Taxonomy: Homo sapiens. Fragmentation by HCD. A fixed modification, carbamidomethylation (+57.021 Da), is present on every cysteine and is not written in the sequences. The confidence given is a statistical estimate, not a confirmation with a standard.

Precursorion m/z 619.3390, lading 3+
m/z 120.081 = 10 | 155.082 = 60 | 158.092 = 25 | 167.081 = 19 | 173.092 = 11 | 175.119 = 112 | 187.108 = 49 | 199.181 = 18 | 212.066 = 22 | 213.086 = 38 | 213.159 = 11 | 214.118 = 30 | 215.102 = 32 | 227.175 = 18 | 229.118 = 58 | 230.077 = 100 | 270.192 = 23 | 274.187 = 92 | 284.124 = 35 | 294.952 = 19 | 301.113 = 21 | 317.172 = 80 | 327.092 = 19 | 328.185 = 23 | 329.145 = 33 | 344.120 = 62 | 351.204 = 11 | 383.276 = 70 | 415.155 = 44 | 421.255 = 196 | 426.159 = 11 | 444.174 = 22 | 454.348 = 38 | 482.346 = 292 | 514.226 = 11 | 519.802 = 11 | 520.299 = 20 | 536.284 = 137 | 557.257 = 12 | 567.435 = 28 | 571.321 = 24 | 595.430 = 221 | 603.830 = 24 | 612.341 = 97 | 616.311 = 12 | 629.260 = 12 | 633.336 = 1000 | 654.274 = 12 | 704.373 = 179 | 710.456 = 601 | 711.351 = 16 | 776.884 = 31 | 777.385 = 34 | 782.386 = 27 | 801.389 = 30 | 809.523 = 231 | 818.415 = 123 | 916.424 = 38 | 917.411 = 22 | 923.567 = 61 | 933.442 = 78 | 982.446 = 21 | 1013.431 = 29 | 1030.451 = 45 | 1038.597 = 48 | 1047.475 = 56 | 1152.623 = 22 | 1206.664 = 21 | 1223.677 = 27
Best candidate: RILVLDVNDNAPDFVR
Confidence: 0.99
PTMs: none | Monoisotopic mass: 1854.9952 Da | Precursor error: -0.0 ppm | Intensity explained: 89% | Backbone bonds with an ion: 14 of 15 | Organism: Homo sapiens | Observed mass: 1854.995 Da
Ion assignments:
120.081: immonium F
158.092: y1-NH3
175.119: y1
187.108: int. DV-CO
199.181: int. IL-CO
213.086: int. PD
213.159: int. LV
214.118: int. VN
215.102: int. DV
227.175: int. IL
229.118: int. LD
230.077: int. ND
270.192: b2
274.187: y2
284.124: int. APD
301.113: int. DNA
317.172: y5++
328.185: int. VLD
329.145: int. DVN
344.120: int. NDN
383.276: b3
415.155: int. NDNA
421.255: y3
444.174: int. DVND
454.348: a4
482.346: b4
519.802: b9++
536.284: y4
567.435: a5
595.430: b5
603.830: b11-NH3++
612.341: b11++
616.311: y5-NH3
633.336: y5
704.373: y6
710.456: b6
801.389: y7-NH3
809.523: b7
818.415: y7
916.424: y8-NH3
923.567: b8
933.442: y8
1030.451: y9-NH3
1038.597: b9
1223.677: b11